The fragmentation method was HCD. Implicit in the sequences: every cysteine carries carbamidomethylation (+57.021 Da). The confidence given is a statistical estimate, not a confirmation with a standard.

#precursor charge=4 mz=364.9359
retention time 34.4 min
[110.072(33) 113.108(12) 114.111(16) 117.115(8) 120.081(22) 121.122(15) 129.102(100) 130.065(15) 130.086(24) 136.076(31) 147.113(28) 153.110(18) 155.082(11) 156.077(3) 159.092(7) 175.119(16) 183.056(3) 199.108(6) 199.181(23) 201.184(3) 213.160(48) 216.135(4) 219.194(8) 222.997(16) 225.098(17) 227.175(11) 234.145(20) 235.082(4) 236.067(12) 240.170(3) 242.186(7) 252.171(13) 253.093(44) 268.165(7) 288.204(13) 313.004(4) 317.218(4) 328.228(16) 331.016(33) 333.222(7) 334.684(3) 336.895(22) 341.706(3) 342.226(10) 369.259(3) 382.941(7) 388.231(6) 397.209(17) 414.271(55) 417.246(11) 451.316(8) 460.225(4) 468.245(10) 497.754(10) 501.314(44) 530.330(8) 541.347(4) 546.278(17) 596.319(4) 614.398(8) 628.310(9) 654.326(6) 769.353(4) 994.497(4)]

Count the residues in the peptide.
The peptide is 12 residues long.

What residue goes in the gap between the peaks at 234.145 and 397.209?
The separation is 163.064, consistent with tyrosine (Y) at residue mass 163.063.

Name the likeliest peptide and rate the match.
- LDHPPKDWAYSK [99%]

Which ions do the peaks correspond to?
147.113 → y1
234.145 → y2
397.209 → y3
199.108 → y3^2+
468.245 → y4
654.326 → y5
769.353 → y6
994.497 → y8
497.754 → y8^2+
546.278 → y9^2+
129.102 → y1-H2O
130.086 → y1-NH3
216.135 → y2-H2O
110.072 → imm. H
136.076 → imm. Y
159.092 → imm. W

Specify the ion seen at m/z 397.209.
Identity of m/z 397.209: y3 - the last 3 residues (YSK), charge 1+.

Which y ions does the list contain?
y1, y2, y3, y4, y5, y6, y8 and y9.

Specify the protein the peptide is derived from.
NADH-cytochrome b5 reductase 1 (CYB5R1, Q9UHQ9), residues 243 to 254.